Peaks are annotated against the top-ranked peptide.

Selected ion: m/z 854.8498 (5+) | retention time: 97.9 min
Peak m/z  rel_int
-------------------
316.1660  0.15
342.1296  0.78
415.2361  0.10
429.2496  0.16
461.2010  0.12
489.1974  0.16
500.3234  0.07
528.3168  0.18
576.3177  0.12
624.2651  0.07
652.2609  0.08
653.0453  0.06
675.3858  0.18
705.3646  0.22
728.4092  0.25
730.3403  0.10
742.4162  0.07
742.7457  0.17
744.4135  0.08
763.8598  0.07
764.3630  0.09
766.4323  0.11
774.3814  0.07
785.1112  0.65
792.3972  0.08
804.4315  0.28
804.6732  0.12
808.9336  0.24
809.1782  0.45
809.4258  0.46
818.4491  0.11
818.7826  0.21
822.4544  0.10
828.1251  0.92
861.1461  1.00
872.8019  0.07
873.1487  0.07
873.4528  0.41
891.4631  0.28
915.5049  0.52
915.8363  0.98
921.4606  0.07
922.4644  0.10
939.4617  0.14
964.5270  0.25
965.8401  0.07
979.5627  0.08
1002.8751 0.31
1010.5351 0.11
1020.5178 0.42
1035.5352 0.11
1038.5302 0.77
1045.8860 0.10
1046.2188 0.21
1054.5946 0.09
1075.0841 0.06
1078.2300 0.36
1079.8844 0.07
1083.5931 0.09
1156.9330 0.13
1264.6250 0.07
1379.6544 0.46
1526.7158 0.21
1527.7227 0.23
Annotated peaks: int PFA at 316.1660, int PED at 342.1296, b4 at 415.2361, int PFAL at 429.2496, int ESFP at 461.2010, int FPED at 489.1974, a5 at 500.3234, b5 at 528.3168, int PFALF at 576.3177, int PEDFY at 652.2609, y17³⁺ at 653.0453, b6 at 675.3858, int PFALFE at 705.3646, y19³⁺ at 728.4092, y21³⁺ at 785.1112, b7 at 804.4315, y22³⁺ at 828.1251, y23³⁺ at 861.1461, b8-H2O at 873.4528, b8 at 891.4631, y24³⁺ at 915.5049, y24³⁺+i at 915.8363, y25³⁺ at 964.5270, y26³⁺ at 1002.8751, a9 at 1010.5351, b9-H2O at 1020.5178, b9 at 1038.5302, y27³⁺ at 1045.8860, y27³⁺+i at 1046.2188, y28³⁺ at 1078.2300, y19-NH3²⁺ at 1083.5931, b11 at 1264.6250, b12 at 1379.6544, b13 at 1526.7158, b13+i at 1527.7227
Top hit: VPFALFESFPEDFYVEGLPEGVPFRRPSTFGIPRLEK (0.85); alternatively PVFALFESFPEDFYVEGLPEGVPFRRPSTFGIPRLEK (0.05)
The order of two neighbouring residues is in doubt.
Modifications: none; Theoretical neutral mass: 4269.1939 Da; Mass error: +4.4 ppm; Backbone bonds with an ion: 15 of 36; Organism: Homo sapiens; Observed mass: 4269.213 Da; Residues the ladder does not order: V1-A4, G17-L18, P19-E20, G21-K37

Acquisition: In terms of species, the sample is from Homo sapiens. Conditions of this sample: strain: U2OS; treatment: untreated; time: 0 h; extract: His10-SUMO-2 conjugate purification (denaturing). Proteins were subjected to digestion with trypsin. Fragmentation method: HCD.